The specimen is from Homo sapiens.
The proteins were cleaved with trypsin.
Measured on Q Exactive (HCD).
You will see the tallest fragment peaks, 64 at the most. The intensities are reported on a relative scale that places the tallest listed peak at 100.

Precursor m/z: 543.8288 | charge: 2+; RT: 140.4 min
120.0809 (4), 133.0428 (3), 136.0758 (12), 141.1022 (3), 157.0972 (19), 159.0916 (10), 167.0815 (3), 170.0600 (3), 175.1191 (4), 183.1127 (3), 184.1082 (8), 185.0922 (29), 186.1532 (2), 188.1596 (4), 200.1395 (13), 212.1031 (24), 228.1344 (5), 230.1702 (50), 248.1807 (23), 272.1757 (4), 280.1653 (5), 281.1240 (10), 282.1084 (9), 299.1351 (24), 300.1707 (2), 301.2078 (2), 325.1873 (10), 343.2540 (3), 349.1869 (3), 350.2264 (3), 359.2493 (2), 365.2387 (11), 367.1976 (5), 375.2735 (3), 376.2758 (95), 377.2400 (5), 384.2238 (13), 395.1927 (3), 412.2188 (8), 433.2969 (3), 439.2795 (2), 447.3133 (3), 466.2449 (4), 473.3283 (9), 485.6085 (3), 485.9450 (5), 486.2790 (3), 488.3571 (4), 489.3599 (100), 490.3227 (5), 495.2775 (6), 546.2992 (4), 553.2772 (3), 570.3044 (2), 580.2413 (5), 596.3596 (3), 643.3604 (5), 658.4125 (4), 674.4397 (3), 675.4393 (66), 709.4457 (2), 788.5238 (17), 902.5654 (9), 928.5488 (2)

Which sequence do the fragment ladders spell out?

Precursor m/z = 543.8288, charge = 2+, neutral mass = 1085.643 Da.

y ladder as read from the C-terminus, with water plus a proton (19.018) as the base:
y1 376.2758: +357.2580 = K(+229.16)
y2 489.3599: +113.0841 = L/I
y3 675.4393: +186.0794 = W
y4 788.5238: +113.0845 = L/I
y5 902.5654: +114.0416 = N
The gap from the last y ion to the whole peptide (MH+) is 184.08, which corresponds to a gap, perhaps P + S

The b ladder begins at 1.007 (a proton) and is read from the N-terminus:
b2 185.0922: +184.0849 = a gap, perhaps P + S
b3 299.1351: +114.0429 = N
b4 412.2188: +113.0837 = L/I
From the final b ion to the full peptide (MH+, water subtracted): 656.42 = unidentified residues

Partial sequence: <184.0849>NLWLK(+229.16). Mass does not tell L from I, so L stands for either.

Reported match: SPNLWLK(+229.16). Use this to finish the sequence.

SP weighs 184.085, for the gap of 184.0849.
Its calculated mass is 1085.644 Da, and the precursor gives 1085.643.

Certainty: near certain, 98%
Assignments: a2 at 157.10, Imm-W at 159.09, b2-H2O at 167.08, int(PN-CO) at 184.11, b2 at 185.09, int(NL-CO) at 200.14, int(PN) at 212.10, int(NL) at 228.13, cleaved tag at 230.17, int(LW-CO) at 272.18, b3-H2O at 281.12, b3-NH3 at 282.11, b3 at 299.14, int(LW) at 300.17, int(PNL) at 325.19, y1-NH3 at 359.25, y1 at 376.28, a4 at 384.22, b4-NH3 at 395.19, b4 at 412.22, y2 at 489.36, y3-NH3 at 658.41, y3 at 675.44, y4 at 788.52, y5 at 902.57